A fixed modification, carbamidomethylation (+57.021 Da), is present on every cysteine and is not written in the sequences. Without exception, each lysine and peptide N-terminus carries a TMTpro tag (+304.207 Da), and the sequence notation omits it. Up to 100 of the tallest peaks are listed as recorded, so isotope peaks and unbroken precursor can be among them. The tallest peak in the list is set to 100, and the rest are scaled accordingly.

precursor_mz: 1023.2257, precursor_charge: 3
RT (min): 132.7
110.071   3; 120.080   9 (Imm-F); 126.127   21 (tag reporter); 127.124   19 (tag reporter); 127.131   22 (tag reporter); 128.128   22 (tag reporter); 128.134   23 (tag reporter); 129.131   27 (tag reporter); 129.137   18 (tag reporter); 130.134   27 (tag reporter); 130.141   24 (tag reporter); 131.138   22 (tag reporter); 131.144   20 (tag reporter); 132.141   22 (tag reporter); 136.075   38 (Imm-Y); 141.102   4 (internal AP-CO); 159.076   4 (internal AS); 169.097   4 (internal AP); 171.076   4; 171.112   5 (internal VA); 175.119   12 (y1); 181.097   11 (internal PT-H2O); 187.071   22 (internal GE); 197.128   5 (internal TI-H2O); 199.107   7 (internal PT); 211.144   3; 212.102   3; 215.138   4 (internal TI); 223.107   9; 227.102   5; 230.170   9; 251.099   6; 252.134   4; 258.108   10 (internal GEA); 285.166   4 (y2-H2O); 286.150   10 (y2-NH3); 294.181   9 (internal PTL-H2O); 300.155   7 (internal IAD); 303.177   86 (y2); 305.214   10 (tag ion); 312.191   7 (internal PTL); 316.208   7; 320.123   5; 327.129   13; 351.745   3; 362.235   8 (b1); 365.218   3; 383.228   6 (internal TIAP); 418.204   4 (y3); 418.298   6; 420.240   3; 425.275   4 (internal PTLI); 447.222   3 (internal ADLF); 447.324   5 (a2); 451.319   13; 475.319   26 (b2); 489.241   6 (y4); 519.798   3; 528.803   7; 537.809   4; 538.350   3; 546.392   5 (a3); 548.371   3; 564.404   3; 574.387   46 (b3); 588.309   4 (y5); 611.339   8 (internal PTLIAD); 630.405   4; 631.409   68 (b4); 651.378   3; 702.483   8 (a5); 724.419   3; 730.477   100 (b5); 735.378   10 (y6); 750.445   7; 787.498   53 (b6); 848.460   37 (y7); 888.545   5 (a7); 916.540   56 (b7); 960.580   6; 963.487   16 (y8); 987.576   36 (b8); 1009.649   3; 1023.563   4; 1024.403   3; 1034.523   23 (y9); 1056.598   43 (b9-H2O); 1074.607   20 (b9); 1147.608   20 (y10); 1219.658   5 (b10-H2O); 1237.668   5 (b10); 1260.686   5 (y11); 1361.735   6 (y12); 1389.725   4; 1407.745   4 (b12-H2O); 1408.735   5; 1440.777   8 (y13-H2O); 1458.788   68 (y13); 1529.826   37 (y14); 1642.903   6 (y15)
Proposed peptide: GLVGVGEASYSTIAPTLIADLFVADQR
Certainty: firm, 99%
PTMs: only the fixed ones
Monoisotopic mass: 3066.6562 Da
Precursor error: -0.3 ppm
Intensity explained: 89%
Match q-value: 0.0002
Protein's organism: Mus musculus

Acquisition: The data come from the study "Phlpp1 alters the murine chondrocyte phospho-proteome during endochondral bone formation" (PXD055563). The sample material stems from Mus musculus. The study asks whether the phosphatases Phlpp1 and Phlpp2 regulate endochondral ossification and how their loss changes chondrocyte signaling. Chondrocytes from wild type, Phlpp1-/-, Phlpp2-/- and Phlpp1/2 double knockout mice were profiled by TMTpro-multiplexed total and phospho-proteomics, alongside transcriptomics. Recorded for this sample: material: chondrocytes; extract: total protein (unenriched); fraction: 01. Enzyme: trypsin. Run on Orbitrap Fusion Lumos.